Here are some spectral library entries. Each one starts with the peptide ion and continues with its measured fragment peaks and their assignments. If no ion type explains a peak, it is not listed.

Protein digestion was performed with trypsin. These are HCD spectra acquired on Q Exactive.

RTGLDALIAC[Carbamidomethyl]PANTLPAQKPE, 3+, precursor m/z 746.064
169.097 8 internal-PA
185.128 3 internal-AL
198.087 2 internal-NT-H2O
216.098 6 internal-NT
232.075 3 internal-AC[Carbamidomethyl]
245.113 25 y2
257.161 6 internal-QK
283.140 12 internal-PAN
297.155 26 internal-PAQ
329.126 4 internal-AC[Carbamidomethyl]P
335.181 18 y6++
345.157 2 internal-IAC[Carbamidomethyl]
364.208 8 b7++
373.208 19 y3
384.187 11 internal-PANT
420.750 15 b8++
425.250 40 internal-PAQK
443.168 3 internal-C[Carbamidomethyl]PAN
456.269 10 b9++
497.272 5 internal-PANTL
501.266 5 y4
536.281 3 b10++
543.288 7 b5
572.304 6 y5
574.310 5 y11-H2O++
574.804 7 y11-NH3++
583.314 8 y11++
614.326 11 b6
641.342 18 y18+++
652.334 2 y6-NH3
663.326 4 y12++
669.355 100 y6
699.415 2 a7
718.868 20 b14-H2O++
727.408 48 b7
727.873 19 b14++
775.411 3 b15-H2O++
782.440 14 y7
840.493 34 b8
911.529 44 b9
997.531 12 y9
1043.570 6 a10
1068.566 3 y10
1071.560 49 b10
1147.609 4 y11-H2O
1148.602 8 y11-NH3
1165.618 25 y11
1239.652 9 b12
1325.654 4 y12
1396.690 3 y13
1454.750 2 b14
1567.831 9 b15
Probability correct: 0.99

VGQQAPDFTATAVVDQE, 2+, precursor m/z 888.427
143.118 7 internal-AV-CO
171.113 8 internal-AV
171.149 6 internal-VV-CO
186.087 10 internal-GQ
199.144 6 internal-VV
200.102 6 internal-QA
213.087 8 internal-PD
215.102 21 internal-VD
216.097 6 internal-DQ-CO
244.092 100 internal-DQ
258.108 57 y2-H2O
259.091 47 y2-NH3
272.161 9 internal-TAV
276.119 59 y2
285.154 18 b3
314.144 8 internal-GQQ
343.161 31 internal-VDQ
343.199 6 internal-ATAV
360.157 6 internal-PDF
373.134 10 y3-H2O
374.119 55 y3-NH3
385.179 18 internal-GQQA
391.146 58 y3
413.216 18 b4
456.256 7 a5
461.203 7 internal-PDFT
466.239 8 b5-H2O
467.222 17 b5-NH3
472.205 7 y4-H2O
473.187 17 y4-NH3
484.251 59 b5
490.214 34 y4
532.241 8 internal-PDFTA
589.280 17 y5
633.290 13 internal-PDFTAT
660.317 11 y6
696.330 9 b7
761.366 6 y7
815.385 9 y8-NH3
825.391 6 b8-H2O
843.399 21 b8
926.438 11 b9-H2O
944.446 16 b9
997.479 8 b10-H2O
1015.476 17 b10
1088.534 10 a11
1098.515 16 b11-H2O
1116.526 15 b11
1169.550 18 b12-H2O
1187.568 32 b12
1268.634 13 b13-H2O
1274.595 7 y12-H2O
1286.633 26 b13
1292.596 13 y12
1385.703 11 b14
1500.727 7 b15
Probability correct: 0.99

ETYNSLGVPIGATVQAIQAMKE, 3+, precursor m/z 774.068
173.128 11 internal-SL-CO
183.149 44 internal-PI-CO
200.102 8 internal-QA
201.124 9 internal-SL
202.082 6 internal-NS
211.144 17 internal-PI
213.087 11 b2-H2O
228.134 9 internal-VQ
231.097 9 b2
242.149 8 internal-IQ
258.145 8 y2-H2O
259.128 11 y2-NH3
260.143 13 internal-MK
268.165 28 internal-PIG
276.155 100 y2
278.113 11 internal-YN
311.171 7 internal-TVQ-H2O
313.186 17 internal-QAI
329.181 7 internal-TVQ
339.202 22 internal-PIGA
365.146 5 internal-YNS
372.188 6 internal-NSLG
376.150 7 b3-H2O
384.222 7 internal-AIQA
407.194 18 y3
440.251 15 internal-PIGAT
441.246 8 internal-QAIQ
450.732 7 y8-H2O++
478.232 36 y4
490.192 6 b4-H2O
508.201 7 b4
539.315 5 internal-PIGATV
577.223 21 b5-H2O
588.280 9 y5-H2O
589.263 14 y5-NH3
595.233 10 b5
606.289 31 y5
690.307 14 b6-H2O
708.319 8 b6
719.373 36 y6
719.889 19 y14-H2O++
720.391 30 y14-H2O++ isotope
728.894 37 y14++
747.326 23 b7-H2O
765.338 12 b7
790.411 50 y7
846.398 41 b8-H2O
847.387 55 b8-NH3
864.407 54 b8
900.458 8 y8-H2O
901.448 29 y8-NH3
918.470 71 y8
1017.540 27 y9
1056.535 5 b10-H2O
1074.545 6 b10
1118.587 26 y10
1189.618 9 y11
1228.635 7 y12-H2O
1246.646 44 y12
1285.646 7 b13-H2O
1359.728 6 y13
1438.766 7 y14-H2O
1456.775 16 y14
Probability correct: 0.99